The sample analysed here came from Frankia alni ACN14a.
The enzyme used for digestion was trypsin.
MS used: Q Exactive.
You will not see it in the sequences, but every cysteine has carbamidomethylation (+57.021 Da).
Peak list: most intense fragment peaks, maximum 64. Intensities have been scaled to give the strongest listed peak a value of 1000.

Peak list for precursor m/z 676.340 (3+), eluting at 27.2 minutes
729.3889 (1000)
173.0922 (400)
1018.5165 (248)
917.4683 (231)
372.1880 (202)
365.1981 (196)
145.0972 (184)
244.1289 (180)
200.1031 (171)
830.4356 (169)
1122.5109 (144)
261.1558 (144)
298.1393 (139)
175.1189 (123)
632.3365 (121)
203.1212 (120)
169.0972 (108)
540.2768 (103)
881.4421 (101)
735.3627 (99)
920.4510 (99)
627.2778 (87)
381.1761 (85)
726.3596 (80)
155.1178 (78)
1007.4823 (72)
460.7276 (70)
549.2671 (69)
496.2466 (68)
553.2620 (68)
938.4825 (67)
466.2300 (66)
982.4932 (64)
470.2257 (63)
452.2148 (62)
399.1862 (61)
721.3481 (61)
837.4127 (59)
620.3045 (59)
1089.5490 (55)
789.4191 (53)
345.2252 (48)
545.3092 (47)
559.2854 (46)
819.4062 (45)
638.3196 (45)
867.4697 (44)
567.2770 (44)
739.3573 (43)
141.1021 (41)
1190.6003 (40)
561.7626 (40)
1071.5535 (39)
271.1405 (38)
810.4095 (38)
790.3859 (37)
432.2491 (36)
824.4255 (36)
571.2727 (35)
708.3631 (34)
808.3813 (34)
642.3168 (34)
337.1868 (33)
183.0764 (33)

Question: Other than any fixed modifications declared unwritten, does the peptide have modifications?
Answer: No modification to report.

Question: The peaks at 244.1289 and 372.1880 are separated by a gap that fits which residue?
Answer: A residue mass of 128.0586, that of glutamine (Q), matches the observed gap of 128.0591.

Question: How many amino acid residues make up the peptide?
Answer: Its length is 21 residues.

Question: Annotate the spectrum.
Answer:
m/z 729.3889: y7
m/z 173.0922: b2
m/z 1018.5165: y10
m/z 917.4683: y9
m/z 372.1880: b4
m/z 365.1981: y7 2+
m/z 145.0972: a2
m/z 244.1289: b3
m/z 200.1031: AQ internal
m/z 830.4356: y8
m/z 298.1393: PAE internal
m/z 175.1189: y1
m/z 632.3365: y6
m/z 169.0972: PA internal
m/z 540.2768: b6
m/z 735.3627: y15-H2O 2+
m/z 920.4510: b10-H2O
m/z 466.2300: PAPAE internal
m/z 470.2257: PAETA internal
m/z 452.2148: b5-NH3
m/z 399.1862: PAET internal
m/z 837.4127: b9
m/z 620.3045: b7-NH3
m/z 1089.5490: y11
m/z 345.2252: y3
m/z 545.3092: y5
m/z 819.4062: b9-H2O
m/z 567.2770: PAPAET internal
m/z 141.1021: PA-CO internal
m/z 1190.6003: y12
m/z 271.1405: AAQ internal
m/z 571.2727: PAETAT internal
m/z 708.3631: b8
m/z 337.1868: PAPA internal

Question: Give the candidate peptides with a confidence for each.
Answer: TAAQPAPAETATSTPSAEAVR - secure